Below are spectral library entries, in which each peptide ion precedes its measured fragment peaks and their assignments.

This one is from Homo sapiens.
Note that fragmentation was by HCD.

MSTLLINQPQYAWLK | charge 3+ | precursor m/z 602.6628
101.07   0.33 imm(Q)
104.05   0.38 imm(M)
110.07   0.17
115.09   0.14
120.08   0.65
129.10   0.70 y1-H2O
130.07   0.17
130.09   0.30 y1-NH3
132.08   0.24
136.08   0.46 imm(Y)
147.11   0.34 y1
159.09   0.39 imm(W)
169.13   0.17
171.08   0.06
175.12   0.27
187.15   0.32 internal TL-CO
191.09   0.14 a2
197.13   0.16 internal TL-H2O
199.18   0.25 internal LL-CO
201.12   0.18
211.14   0.12
215.14   0.35 internal TL
219.08   0.12 b2
226.08   0.14
226.12   0.31 internal QP
227.18   0.25 internal LL
228.14   0.15 internal IN
243.11   0.19 internal NQ
245.13   0.07
260.20   0.22 y2
266.15   0.13
284.11   0.11
284.16   0.26 internal STL-H2O
288.20   0.07
302.12   0.37 b3-H2O
302.17   0.13 internal STL
310.21   0.07 internal TLL-H2O
320.13   0.11 b3
328.23   0.07 internal TLL
356.19   0.07 internal INQ
389.18   0.25 internal PQY
397.25   0.12
415.20   0.30 b4-H2O
415.26   0.18 internal STLL
421.19   0.15 internal YAW
433.21   0.19 b4
446.28   0.26 y3
453.25   0.35 y7 2+
460.22   0.24 internal PQYA
508.27   0.07
510.27   0.12
517.32   0.20 y4
518.31   0.21
528.28   0.15 b5-H2O
546.30   0.28 b5
556.78   0.20
618.31   0.12
646.30   0.14 internal PQYAW
676.38   0.12
680.38   0.39 y5
759.38   0.07 internal PQYAWL
791.41   0.18 y6-NH3
808.43   0.16 y6
905.49   1.00 y7
Assignment confidence: 0.99

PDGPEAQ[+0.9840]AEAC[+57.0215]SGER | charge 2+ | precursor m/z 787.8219
147.11   0.15
173.09   0.08
175.12   0.08 y1
199.07   0.07
213.09   0.15 b2
215.14   0.12
219.73   0.07
226.12   0.12
241.08   0.12
243.13   0.08
244.13   0.09
245.08   0.14
250.64   0.10
259.09   0.14
267.47   0.10
270.11   0.15 b3
283.14   0.26
298.14   0.10 internal PEA
332.65   0.08
354.18   0.09
355.16   0.09 internal GPEA
374.12   0.08
424.90   0.09
496.20   0.24 b5
500.28   1.00
527.23   0.07
543.29   0.11
561.61   0.54
567.24   0.09 b6
608.25   0.11 y5
609.23   0.07
614.27   0.11
653.27   0.22 y12 2+
673.26   0.07 y13-NH3 2+
679.29   0.37 y6
681.79   0.14 y13 2+
696.29   0.11 b7
712.29   0.09
737.36   0.07
751.32   0.09
758.33   0.09
762.34   0.12
766.33   0.08
778.83   0.37 precursor-H2O 2+
779.31   0.42 precursor-NH3 2+
779.85   0.09
808.32   0.41 y7
841.33   0.08
875.33   0.12
876.40   0.13
879.36   0.68 y8
880.35   0.51
896.60   0.11
902.91   0.29
1008.41   0.79 y9
1009.39   0.20
1079.45   0.66 y10
1133.50   0.24
1134.52   0.10
1208.51   0.14
1305.52   0.12 y12
1325.61   0.11
1362.56   0.36 y13
1477.59   0.11 y14
Assignment confidence: 0.99